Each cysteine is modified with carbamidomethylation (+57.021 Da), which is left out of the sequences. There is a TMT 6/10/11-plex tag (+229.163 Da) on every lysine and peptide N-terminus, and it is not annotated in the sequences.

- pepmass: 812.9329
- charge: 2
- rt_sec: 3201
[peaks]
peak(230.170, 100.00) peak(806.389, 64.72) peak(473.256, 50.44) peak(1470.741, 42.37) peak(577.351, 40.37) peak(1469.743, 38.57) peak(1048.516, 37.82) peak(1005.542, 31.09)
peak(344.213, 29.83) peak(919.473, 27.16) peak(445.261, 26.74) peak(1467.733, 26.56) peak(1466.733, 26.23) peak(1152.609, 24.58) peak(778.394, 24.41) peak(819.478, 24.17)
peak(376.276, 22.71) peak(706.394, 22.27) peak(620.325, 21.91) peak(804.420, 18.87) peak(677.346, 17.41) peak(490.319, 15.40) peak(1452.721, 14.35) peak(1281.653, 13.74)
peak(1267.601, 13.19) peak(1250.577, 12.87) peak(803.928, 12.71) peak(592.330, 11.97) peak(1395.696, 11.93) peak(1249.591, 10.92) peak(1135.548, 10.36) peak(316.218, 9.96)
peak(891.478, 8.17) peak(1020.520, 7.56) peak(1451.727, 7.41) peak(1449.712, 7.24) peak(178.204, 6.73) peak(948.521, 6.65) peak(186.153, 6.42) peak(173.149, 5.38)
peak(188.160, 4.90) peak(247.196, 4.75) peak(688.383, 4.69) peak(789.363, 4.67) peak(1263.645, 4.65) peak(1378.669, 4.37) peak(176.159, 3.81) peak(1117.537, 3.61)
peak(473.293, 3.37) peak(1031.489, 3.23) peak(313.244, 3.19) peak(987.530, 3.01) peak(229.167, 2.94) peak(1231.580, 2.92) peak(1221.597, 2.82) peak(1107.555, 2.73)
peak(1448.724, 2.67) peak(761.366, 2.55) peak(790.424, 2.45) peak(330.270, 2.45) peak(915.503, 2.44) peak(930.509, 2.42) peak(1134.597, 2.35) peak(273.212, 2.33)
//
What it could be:
* NEFGELESNK, probability 99%
Modified residues: only the fixed ones
Chemical formula: C65[13C]8H115N15[15N]2O24
Theoretical neutral mass: 1623.8510 Da
Precursor mass error: +0.2 ppm
Matched intensity: 74%
Bond coverage: 9 of 9
From protein: Protein-glutamine gamma-glutamyltransferase 2 (Tgm2, P21981)
Organism: Mus musculus
Fragment assignments:
- 230.17: intact tag
- 316.22: a1
- 344.21: b1
- 376.28: y1
- 445.26: a2
- 473.26: b2
- 473.29: y2-NH3
- 490.32: y2
- 577.35: y3
- 592.33: a3
- 620.33: b3
- 677.35: b4
- 688.38: y4-H2O
- 706.39: y4
- 778.39: a5
- 789.36: b5-NH3
- 803.93: p-H2O^2+
- 804.42: p-NH3^2+
- 806.39: b5
- 819.48: y5
- 891.48: a6
- 919.47: b6
- 930.51: y6-H2O
- 948.52: y6
- 987.53: y7-H2O
- 1005.54: y7
- 1020.52: a7
- 1031.49: b7-NH3
- 1048.52: b7
- 1107.56: a8
- 1117.54: b8-H2O
- 1134.60: y8-H2O
- 1135.55: b8
- 1152.61: y8
- 1221.60: a9
- 1231.58: b9-H2O
- 1249.59: b9
- 1263.65: y9-H2O
- 1281.65: y9

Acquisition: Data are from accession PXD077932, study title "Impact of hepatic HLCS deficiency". The biological source of the sample is Mus musculus. Conditions of this sample: run type: fraction series; material: liver; genotype: Hlcs floxed; time: 24 h fasted; tmt mix: eGFP-injected control and iCre-injected Hlcs liver knockout; fraction: 18. Digested with trypsin. Mass spectrometer Orbitrap Fusion Lumos, fragmentation HCD.